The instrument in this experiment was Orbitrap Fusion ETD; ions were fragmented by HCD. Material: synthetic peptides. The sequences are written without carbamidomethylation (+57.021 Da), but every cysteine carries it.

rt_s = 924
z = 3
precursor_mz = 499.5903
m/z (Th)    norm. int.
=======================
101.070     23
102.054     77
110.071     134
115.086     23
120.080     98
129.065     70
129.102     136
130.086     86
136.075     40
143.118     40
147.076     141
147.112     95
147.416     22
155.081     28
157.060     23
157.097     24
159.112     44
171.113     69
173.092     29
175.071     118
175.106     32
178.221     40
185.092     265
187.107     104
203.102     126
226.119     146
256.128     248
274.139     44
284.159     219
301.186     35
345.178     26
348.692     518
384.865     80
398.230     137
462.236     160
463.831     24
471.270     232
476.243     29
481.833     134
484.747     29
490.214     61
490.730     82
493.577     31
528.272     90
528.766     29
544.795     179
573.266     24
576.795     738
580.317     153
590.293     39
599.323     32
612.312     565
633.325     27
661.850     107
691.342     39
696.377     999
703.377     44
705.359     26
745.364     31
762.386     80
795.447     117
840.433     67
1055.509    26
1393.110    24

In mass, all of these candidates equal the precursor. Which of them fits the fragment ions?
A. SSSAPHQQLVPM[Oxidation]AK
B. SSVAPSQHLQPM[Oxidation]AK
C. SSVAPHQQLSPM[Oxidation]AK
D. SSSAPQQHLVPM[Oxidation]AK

(B)
The b and y ion matches total 5 for A, 15 for B, 11 for C and 5 for D.

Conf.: very high, 99%
Labelled peaks: 147.112 -> y1 | 462.236 -> y4 | 590.293 -> y5 | 703.377 -> y6 | 840.433 -> y7 | 484.747 -> y8^2 | 1055.509 -> y9 | 528.272 -> y9^2 | 576.795 -> y10^2 | 612.312 -> y11^2 | 661.850 -> y12^2 | 705.359 -> y13^2 | 175.071 -> b2 | 274.139 -> b3 | 345.178 -> b4 | 129.102 -> y1-18 | 130.086 -> y1-17 | 301.186 -> y3-64 | 573.266 -> y5-17 | 476.243 -> y8-17^2 | 544.795 -> y10-64^2 | 580.317 -> y11-64^2 | 157.060 -> b2-18 | 256.128 -> b3-18 | 147.076 -> a2 | 493.577 -> p-18^3 | 143.118 -> int(VA-28) | 157.097 -> int(PS-28) | 159.112 -> int(SV-28) | 171.113 -> int(VA) | 185.092 -> int(PS) | 187.107 -> int(SV) | 226.119 -> int(QP) | 691.342 -> int(PSQHLQ) | 101.070 -> Imm-Q | 110.071 -> Imm-H | 528.766 -> y9^2+i